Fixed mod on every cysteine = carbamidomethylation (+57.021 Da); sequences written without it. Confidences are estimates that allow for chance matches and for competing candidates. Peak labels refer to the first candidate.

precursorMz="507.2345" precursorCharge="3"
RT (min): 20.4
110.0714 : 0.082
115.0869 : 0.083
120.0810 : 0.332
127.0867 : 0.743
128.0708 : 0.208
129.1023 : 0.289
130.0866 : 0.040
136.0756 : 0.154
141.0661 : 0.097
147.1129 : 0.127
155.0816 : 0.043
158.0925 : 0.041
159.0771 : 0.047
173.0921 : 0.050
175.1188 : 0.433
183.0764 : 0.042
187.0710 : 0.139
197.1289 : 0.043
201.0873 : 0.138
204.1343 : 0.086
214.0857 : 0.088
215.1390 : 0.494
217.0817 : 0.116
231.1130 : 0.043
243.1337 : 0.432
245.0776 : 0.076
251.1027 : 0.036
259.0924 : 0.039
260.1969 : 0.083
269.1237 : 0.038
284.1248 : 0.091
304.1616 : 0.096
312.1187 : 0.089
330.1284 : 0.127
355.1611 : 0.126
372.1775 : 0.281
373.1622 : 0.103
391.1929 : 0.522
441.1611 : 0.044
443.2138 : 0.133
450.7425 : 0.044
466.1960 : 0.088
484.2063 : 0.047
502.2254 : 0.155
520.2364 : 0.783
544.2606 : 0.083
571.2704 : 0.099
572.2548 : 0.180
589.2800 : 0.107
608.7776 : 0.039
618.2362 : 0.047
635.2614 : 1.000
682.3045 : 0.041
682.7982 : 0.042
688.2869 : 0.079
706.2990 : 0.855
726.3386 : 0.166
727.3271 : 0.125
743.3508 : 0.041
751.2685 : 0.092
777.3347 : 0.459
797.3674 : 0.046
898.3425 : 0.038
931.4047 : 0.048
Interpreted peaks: 175.1188 -> y1 +R; 304.1616 -> y2 +E; 391.1929 -> y3 +S; 520.2364 -> y4 +E; 635.2614 -> y5 +D; 706.2990 -> y6 +A; 777.3347 -> y7 +A; 243.1337 -> b2 +LE; 372.1775 -> b3 +E; 443.2138 -> b4 +A; 572.2548 -> b5 +E; 743.3508 -> b6 +K(+43.01); 158.0925 -> y1-NH3; 502.2254 -> y4-H2O; 618.2362 -> y5-NH3; 688.2869 -> y6-H2O; 931.4047 -> y8-NH3; 797.3674 -> b7-NH3; 215.1390 -> a2; 544.2606 -> a5; 159.0771 -> internal AD-CO; 173.0921 -> internal EA-CO; 183.0764 -> internal EA-H2O; 187.0710 -> internal AD; 201.0873 -> internal EA; 217.0817 -> internal ES; 245.0776 -> internal DE; 259.0924 -> internal EE; 312.1187 -> internal EEA-H2O; 330.1284 -> internal EEA
Shortlist:
1) LEEAEK(+43.01)AADESER (prob. 0.98)
Modified residues: carbamylation on K6
Formula: C60H98N18O28
Precursor error: +1.2 ppm
Matched intensity: 64%
Bond coverage: 11 of 12
Measured neutral mass: 1518.682 Da
Residues the ladder does not order: L1-E2

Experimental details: The material is from Homo sapiens. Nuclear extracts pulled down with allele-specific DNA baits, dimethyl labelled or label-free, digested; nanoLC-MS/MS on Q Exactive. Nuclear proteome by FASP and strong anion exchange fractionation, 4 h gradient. Experimental condition: strain: LoVo. The digesting enzyme was trypsin. The peptide ions were fragmented by HCD.